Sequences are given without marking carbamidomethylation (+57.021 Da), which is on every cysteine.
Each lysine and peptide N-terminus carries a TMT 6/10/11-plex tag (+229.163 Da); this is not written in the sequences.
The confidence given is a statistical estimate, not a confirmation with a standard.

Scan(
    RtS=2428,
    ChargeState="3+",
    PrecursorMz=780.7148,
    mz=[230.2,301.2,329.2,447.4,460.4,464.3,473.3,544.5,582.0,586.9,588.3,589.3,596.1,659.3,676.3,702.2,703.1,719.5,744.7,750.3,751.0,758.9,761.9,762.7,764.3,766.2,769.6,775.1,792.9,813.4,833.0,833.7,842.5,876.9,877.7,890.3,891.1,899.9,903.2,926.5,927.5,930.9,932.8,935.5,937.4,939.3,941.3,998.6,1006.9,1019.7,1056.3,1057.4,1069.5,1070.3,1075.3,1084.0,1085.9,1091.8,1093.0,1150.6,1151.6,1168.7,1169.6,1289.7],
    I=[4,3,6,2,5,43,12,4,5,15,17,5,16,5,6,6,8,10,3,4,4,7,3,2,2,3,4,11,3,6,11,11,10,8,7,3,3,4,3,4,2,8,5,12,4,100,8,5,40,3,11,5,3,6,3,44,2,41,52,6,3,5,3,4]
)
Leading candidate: none found
Measured neutral mass: 2339.123 Da

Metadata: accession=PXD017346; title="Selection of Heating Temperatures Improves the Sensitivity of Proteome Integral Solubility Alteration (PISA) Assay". Species sampled: Homo sapiens. Conditions of this sample: material: cell line lysate. Digestion enzyme: trypsin. Instrument and fragmentation method: Orbitrap Fusion, CID. MS2 resolution: low (0.5 m/z tolerance).